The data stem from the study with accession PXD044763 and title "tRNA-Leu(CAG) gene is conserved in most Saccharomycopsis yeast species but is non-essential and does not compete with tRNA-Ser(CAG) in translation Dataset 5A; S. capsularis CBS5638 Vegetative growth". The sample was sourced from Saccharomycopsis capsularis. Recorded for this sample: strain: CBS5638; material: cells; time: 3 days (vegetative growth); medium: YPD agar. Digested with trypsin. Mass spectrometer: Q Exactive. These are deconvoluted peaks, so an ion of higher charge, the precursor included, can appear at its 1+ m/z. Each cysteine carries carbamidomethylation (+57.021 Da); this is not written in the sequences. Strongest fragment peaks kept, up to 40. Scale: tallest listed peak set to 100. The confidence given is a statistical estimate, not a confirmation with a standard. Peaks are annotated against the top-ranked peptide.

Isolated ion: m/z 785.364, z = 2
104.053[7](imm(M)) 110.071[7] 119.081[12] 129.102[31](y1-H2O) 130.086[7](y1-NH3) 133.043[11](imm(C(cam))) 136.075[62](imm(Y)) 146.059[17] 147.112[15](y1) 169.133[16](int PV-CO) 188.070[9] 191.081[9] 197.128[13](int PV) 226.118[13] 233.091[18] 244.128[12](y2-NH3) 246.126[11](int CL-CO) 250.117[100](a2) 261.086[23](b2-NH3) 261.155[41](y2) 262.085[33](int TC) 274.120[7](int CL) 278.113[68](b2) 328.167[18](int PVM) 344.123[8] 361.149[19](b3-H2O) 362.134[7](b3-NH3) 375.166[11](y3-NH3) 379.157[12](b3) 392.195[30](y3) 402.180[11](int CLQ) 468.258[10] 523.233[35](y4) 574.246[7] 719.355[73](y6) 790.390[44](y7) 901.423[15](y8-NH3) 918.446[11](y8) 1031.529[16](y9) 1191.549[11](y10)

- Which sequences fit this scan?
  NYTCLQAPVMMNK, probability 0.99

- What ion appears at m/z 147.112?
  That's y1 at m/z 147.112, in other words the last residue (K), charge 1+.